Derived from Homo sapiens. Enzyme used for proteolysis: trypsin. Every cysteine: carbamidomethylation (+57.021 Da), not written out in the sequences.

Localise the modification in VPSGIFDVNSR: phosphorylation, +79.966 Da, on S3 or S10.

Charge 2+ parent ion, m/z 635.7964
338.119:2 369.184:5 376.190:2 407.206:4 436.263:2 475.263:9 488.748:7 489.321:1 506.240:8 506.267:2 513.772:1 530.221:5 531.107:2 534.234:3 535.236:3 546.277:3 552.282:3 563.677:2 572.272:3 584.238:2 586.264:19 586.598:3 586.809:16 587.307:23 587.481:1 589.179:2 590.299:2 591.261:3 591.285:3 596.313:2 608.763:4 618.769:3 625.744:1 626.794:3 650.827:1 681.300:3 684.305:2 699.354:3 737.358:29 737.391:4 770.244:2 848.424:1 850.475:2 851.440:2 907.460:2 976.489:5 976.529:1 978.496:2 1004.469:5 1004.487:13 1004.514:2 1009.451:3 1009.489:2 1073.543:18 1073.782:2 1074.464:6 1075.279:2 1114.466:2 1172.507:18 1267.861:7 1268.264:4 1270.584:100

It is on S3, making the peptide VPS[+79.9663]GIFDVNSR. There is a fit between y6++ at 369.184, y4 at 475.263 and y6 at 737.358 and S3, and none between y6++ at 369.184, y4 at 475.263 and y6 at 737.358 and S10.

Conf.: 99%
Peak labels:
369.18 → y6++
376.19 → y3
436.26 → b5-H3PO4
475.26 → y4
488.75 → y9-H3PO4++
506.24 → a5
534.23 → b5
572.27 → y5-H2O
586.26 → y10++
586.81 → prec-H3PO4++
587.31 → prec-H3PO4++ iso1
590.30 → y5
626.79 → prec-H2O++
681.30 → b6
737.36 → y6
907.46 → y8
976.49 → y9-H3PO4
1009.45 → b9
1073.54 → y10-H3PO4
1074.46 → y9
1270.58 → prec